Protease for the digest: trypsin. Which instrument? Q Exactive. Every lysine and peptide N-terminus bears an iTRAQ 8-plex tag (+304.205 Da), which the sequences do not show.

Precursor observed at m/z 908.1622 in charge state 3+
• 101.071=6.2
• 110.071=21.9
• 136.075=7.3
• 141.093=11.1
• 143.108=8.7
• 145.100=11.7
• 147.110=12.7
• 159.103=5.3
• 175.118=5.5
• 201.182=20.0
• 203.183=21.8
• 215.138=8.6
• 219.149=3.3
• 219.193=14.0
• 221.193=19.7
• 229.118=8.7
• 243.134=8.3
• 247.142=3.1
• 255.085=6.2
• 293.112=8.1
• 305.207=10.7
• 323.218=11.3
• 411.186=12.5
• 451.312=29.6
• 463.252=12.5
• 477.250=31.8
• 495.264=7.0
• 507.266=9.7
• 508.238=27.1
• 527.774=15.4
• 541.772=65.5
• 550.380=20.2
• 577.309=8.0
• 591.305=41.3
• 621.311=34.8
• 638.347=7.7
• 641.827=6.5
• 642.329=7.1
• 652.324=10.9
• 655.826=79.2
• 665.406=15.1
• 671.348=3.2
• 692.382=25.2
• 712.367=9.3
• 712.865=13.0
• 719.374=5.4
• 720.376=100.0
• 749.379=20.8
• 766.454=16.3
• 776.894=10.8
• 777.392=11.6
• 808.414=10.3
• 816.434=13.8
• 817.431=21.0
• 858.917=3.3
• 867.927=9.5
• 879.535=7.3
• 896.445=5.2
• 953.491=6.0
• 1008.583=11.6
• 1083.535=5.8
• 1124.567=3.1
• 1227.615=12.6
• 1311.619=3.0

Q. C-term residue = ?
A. The residue is lysine (K).

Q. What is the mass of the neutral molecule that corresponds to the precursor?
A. With 1.00728 as the proton mass, (m/z − 1.00728) × 3 = 2721.465 Da.

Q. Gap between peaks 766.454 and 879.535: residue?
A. Gap of 113.081 observed, consistent with residue mass 113.084 for leucine or isoleucine (L/I).

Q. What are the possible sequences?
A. SDNVPPPTDLQFVELTDVK (confidence 99%)

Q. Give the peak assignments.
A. immonium Q at 101.07 | intact tag at 305.21 | internal-PPTD at 411.19 | y1 at 451.31 | b2 at 507.27 | internal-PPPTD at 508.24 | y2 at 550.38 | b3 at 621.31 | internal-PPTDLQ at 652.32 | y3 at 665.41 | a4 at 692.38 | b4 at 720.38 | y4 at 766.45 | b5 at 817.43 | y5 at 879.54 | y6 at 1008.58 | b9 at 1227.62

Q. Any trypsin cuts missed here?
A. No, none.

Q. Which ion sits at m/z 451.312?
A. For m/z 451.312, the assignment is y1: the last residue (K), charge 1+.

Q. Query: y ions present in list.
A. y1, y2, y3, y4, y5 and y6.